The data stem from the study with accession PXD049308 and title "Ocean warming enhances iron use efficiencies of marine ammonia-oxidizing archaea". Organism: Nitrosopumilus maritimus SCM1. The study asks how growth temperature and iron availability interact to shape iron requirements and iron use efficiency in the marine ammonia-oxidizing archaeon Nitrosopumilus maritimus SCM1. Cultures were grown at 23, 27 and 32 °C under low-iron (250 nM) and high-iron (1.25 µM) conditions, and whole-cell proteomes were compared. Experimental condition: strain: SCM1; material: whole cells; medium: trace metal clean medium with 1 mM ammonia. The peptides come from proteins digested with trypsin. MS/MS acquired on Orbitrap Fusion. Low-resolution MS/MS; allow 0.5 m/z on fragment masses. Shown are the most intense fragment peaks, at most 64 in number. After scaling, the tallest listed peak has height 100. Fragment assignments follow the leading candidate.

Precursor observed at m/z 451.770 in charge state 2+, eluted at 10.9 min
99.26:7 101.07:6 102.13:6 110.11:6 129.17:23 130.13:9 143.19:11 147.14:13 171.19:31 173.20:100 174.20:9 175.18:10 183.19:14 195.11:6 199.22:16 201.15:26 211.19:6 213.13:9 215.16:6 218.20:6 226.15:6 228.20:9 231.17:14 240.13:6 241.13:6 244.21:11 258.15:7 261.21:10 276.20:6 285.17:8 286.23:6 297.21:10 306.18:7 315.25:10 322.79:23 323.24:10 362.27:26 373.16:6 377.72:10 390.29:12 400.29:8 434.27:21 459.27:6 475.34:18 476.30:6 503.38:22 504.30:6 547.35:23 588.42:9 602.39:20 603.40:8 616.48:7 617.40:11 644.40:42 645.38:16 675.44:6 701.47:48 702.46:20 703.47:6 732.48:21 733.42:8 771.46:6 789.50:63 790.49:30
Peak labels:
  789.50 y8
  171.19 b2
  790.49 y8 isotope
  362.27 y3
  129.17 y1-18
  732.48 y7
  475.34 y4
  147.14 y1
  244.21 y2-17
  143.19 a2
  261.21 y2
  297.21 b4-18
  315.25 b4
  588.42 y5
  228.20 b3
  400.29 a5
  733.42 y7 isotope
  675.44 y6
  211.19 b3-17
  476.30 y4 isotope
  771.46 y8-18
Potential peptides:
1) LGGSIITNK (prob. 99%)
Calculated mass: 901.5233 Da; Backbone bonds with an ion: 8 of 8; Order not shown by the fragments: none